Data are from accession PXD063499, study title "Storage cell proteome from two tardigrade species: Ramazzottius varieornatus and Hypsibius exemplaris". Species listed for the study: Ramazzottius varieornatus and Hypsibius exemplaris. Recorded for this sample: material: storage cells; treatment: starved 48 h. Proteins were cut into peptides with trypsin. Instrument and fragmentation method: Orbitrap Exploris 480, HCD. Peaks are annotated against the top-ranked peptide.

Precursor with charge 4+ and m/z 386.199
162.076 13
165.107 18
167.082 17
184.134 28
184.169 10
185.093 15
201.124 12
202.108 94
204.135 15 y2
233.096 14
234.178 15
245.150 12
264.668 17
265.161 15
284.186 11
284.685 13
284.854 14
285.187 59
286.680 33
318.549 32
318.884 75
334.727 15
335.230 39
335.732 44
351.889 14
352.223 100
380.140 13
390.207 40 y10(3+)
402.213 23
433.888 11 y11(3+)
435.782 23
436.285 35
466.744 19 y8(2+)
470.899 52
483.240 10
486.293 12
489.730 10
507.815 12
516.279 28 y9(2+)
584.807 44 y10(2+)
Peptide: IEMHVDRLDTQGK - fairly confident, 90%
Modified residues: none
Chemical formula: C64H108N20O22S
Monoisotopic mass: 1540.7668 Da
Share of listed intensity explained: 15%
Bonds covered: 5 of 12
Species: Ramazzottius varieornatus
Observed mass: 1540.767 Da